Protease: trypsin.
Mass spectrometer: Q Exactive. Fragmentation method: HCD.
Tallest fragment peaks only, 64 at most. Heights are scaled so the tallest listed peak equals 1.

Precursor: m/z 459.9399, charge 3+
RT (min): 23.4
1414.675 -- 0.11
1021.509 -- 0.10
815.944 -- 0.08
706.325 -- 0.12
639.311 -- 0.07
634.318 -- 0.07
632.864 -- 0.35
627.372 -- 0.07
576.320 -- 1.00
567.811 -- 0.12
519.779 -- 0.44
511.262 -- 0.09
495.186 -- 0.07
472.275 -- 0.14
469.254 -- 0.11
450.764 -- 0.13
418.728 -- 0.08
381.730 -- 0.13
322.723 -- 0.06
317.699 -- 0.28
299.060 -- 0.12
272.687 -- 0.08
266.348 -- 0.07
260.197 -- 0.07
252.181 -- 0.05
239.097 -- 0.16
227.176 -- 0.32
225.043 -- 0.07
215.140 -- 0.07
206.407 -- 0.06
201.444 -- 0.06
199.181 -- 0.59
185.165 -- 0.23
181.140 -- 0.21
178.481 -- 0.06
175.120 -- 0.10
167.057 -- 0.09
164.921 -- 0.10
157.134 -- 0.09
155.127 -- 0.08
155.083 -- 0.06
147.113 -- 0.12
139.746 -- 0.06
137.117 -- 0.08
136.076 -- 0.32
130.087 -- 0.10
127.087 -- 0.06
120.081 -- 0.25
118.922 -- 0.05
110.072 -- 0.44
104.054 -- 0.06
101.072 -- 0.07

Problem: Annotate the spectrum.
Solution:
  110.072 imm(H)
  181.140 y1
  199.181 a2
  215.140 internal IT
  227.176 b2
  317.699 y5²⁺
  418.728 y7²⁺
  469.254 y8²⁺
  472.275 y4
  511.262 y9-NH3²⁺
  519.779 y9²⁺
  567.811 y10-NH3²⁺
  576.320 y10²⁺
  632.864 y11²⁺
  1021.509 y9-NH3

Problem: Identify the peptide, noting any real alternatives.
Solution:
#1 ILITTSDR[Label:13C(6)]PHGR[Label:13C(6)] - 99%

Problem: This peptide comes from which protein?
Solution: Ribosome production factor 1 (RPF1, Q9H9Y2), residues 144 to 155.